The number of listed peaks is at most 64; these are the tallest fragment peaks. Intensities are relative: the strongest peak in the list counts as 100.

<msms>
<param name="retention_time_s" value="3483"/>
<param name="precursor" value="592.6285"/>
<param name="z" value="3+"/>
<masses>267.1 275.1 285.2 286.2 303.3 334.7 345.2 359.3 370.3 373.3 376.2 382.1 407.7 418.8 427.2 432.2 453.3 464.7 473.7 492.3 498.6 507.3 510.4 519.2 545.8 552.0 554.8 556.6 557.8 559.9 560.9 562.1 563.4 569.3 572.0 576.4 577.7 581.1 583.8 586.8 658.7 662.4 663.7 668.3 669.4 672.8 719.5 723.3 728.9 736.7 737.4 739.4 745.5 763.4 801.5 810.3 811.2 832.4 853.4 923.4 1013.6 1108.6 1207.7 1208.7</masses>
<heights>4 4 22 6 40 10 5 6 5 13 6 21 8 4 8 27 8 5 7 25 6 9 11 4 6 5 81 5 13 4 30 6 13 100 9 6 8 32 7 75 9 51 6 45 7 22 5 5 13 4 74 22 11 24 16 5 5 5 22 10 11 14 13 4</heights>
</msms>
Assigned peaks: y2 +QR at 303.3, y3 +E at 432.2, y4 +H at 569.3, y5 +V at 668.3, y5(2+) at 334.7, y6 +A at 739.4, y6(2+) at 370.3, y7 +N at 853.4, y7(2+) at 427.2, y8 +C(cam) at 1013.6, y8(2+) at 507.3, y9(2+) +T at 557.8, b1 +(tmt)-D at 345.2, b2 +F at 492.3, b4 +VA at 662.4, b5 +T at 763.4, b6 +C(cam) at 923.4, b7(2+) +N at 519.2, b8 +A at 1108.6, b8(2+) at 554.8, b9 +V at 1207.7, b10(2+) +H at 672.8, b11(2+) +E at 737.4, b12(2+) +Q at 801.5, b5-H2O at 745.5, b6-H2O(2+) at 453.3, b7-H2O(2+) at 510.4, b8-H2O(2+) at 545.8, a3 at 563.4, prec-H2O(3+) at 586.8, y5 M+1 at 669.4, b9 M+1 at 1208.7
ID: (tmt)-DFVATC(cam)NAVHEQR (prob. 0.99)
Calculated mass: 1774.8624 Da; Intensity explained: 74%; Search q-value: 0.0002; Organism: Paratrimastix pyriformis

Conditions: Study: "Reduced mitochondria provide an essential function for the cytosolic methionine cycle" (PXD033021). Material from Paratrimastix pyriformis was analysed. The digestion used trypsin. Acquired on Orbitrap Fusion with CID. Low-resolution MS/MS; allow 0.5 m/z on fragment masses.